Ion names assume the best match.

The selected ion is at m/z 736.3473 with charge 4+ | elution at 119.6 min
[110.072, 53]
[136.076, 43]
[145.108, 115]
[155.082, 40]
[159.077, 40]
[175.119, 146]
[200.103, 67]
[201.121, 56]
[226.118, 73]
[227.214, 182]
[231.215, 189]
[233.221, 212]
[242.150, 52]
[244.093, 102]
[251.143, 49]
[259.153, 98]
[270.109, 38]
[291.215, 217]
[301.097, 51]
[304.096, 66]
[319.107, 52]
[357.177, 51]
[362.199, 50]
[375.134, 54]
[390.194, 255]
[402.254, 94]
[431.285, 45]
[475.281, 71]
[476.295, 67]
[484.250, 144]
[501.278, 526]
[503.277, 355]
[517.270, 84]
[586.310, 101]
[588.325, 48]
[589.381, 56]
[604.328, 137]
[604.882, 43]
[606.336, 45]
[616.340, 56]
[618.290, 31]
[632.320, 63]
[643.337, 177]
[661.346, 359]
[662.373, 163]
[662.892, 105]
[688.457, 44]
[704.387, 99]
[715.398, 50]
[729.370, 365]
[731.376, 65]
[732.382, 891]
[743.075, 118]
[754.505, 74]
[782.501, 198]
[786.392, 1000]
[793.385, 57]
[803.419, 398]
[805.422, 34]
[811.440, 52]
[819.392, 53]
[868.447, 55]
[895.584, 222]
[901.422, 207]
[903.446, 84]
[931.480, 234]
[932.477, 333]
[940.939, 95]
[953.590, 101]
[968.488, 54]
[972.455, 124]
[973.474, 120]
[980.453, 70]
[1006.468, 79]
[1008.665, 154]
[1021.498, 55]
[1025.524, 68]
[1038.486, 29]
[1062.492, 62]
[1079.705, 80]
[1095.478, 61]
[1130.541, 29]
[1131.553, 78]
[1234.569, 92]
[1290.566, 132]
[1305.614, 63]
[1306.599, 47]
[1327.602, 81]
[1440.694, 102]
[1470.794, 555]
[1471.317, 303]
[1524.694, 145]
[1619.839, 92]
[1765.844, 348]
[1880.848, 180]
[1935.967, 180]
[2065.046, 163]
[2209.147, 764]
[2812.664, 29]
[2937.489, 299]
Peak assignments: no ion series assigned
What it could be: no peptide assigned

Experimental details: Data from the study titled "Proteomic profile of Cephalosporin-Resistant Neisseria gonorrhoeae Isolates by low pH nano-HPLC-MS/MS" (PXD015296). Taxon: Neisseria gonorrhoeae. Cells grown 20 h on GC agar, lysed in urea/SDS with sonication, reduced, alkylated, acetone-precipitated, trypsin-digested, iTRAQ 4plex labelled and pooled; high-pH RP fractionation into 12 fractions; nano-LC C18 on Q Exactive. Sample conditions: material: cells; medium: GC agar; time: 20 h growth; extract: whole-cell lysate, tryptic peptides; itraq channels: reference strain ATCC 49226 (114) and three cephalosporin-resistant clinical isolates (115, 116, 117). For digestion, trypsin was used. Acquisition instrument: Q Exactive.